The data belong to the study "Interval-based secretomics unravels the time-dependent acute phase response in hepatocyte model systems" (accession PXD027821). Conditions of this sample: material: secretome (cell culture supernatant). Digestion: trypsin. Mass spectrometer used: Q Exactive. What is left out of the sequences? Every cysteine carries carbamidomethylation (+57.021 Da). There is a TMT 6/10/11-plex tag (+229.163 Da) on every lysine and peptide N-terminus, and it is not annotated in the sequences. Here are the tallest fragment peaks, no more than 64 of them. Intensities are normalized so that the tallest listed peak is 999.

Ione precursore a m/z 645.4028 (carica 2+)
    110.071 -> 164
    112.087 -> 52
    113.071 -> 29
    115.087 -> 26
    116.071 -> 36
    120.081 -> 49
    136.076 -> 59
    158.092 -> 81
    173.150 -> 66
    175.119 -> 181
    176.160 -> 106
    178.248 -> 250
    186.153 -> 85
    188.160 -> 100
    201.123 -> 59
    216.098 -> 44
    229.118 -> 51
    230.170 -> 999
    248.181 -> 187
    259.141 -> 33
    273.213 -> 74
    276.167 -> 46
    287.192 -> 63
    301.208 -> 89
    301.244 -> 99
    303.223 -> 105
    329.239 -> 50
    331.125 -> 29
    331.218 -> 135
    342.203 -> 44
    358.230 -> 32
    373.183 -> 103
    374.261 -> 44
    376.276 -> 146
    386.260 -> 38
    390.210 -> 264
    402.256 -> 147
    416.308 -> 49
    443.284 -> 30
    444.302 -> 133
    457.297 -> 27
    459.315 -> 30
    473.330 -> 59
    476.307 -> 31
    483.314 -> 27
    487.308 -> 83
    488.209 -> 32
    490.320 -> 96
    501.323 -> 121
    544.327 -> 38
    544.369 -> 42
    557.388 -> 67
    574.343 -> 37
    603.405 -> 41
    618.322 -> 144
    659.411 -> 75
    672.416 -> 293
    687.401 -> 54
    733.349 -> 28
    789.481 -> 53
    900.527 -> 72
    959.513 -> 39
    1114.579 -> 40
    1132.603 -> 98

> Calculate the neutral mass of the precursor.
1288.791 Da, obtained as 2 × (m/z − 1.00728).

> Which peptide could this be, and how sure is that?
1. ATVWINK [0.98]

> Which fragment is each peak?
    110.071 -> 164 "unassigned"
    112.087 -> 52 "unassigned"
    113.071 -> 29 "unassigned"
    115.087 -> 26 "unassigned"
    116.071 -> 36 "unassigned"
    120.081 -> 49 "unassigned"
    136.076 -> 59 "unassigned"
    158.092 -> 81 "unassigned"
    173.150 -> 66 "unassigned"
    175.119 -> 181 "unassigned"
    176.160 -> 106 "unassigned"
    178.248 -> 250 "unassigned"
    186.153 -> 85 "unassigned"
    188.160 -> 100 "unassigned"
    201.123 -> 59 "unassigned"
    216.098 -> 44 "unassigned"
    229.118 -> 51 "unassigned"
    230.170 -> 999 "intact tag"
    248.181 -> 187 "unassigned"
    259.141 -> 33 "unassigned"
    273.213 -> 74 "a1"
    276.167 -> 46 "unassigned"
    287.192 -> 63 "unassigned"
    301.208 -> 89 "b1"
    301.244 -> 99 "unassigned"
    303.223 -> 105 "unassigned"
    329.239 -> 50 "unassigned"
    331.125 -> 29 "unassigned"
    331.218 -> 135 "unassigned"
    342.203 -> 44 "unassigned"
    358.230 -> 32 "unassigned"
    373.183 -> 103 "unassigned"
    374.261 -> 44 "a2"
    376.276 -> 146 "y1"
    386.260 -> 38 "unassigned"
    390.210 -> 264 "unassigned"
    402.256 -> 147 "b2"
    416.308 -> 49 "unassigned"
    443.284 -> 30 "unassigned"
    444.302 -> 133 "unassigned"
    457.297 -> 27 "unassigned"
    459.315 -> 30 "unassigned"
    473.330 -> 59 "a3"
    476.307 -> 31 "unassigned"
    483.314 -> 27 "b3-18"
    487.308 -> 83 "unassigned"
    488.209 -> 32 "unassigned"
    490.320 -> 96 "y2"
    501.323 -> 121 "b3"
    544.327 -> 38 "unassigned"
    544.369 -> 42 "unassigned"
    557.388 -> 67 "unassigned"
    574.343 -> 37 "unassigned"
    603.405 -> 41 "y3"
    618.322 -> 144 "unassigned"
    659.411 -> 75 "a4"
    672.416 -> 293 "unassigned"
    687.401 -> 54 "b4"
    733.349 -> 28 "unassigned"
    789.481 -> 53 "y4"
    900.527 -> 72 "unassigned"
    959.513 -> 39 "unassigned"
    1114.579 -> 40 "unassigned"
    1132.603 -> 98 "unassigned"

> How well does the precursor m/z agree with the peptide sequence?
Error +0.1 ppm vs. calculated m/z 645.4027.

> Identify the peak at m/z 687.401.
The ion at m/z 687.401 is b4, corresponding to the first 4 residues (ATVW), charge 1+.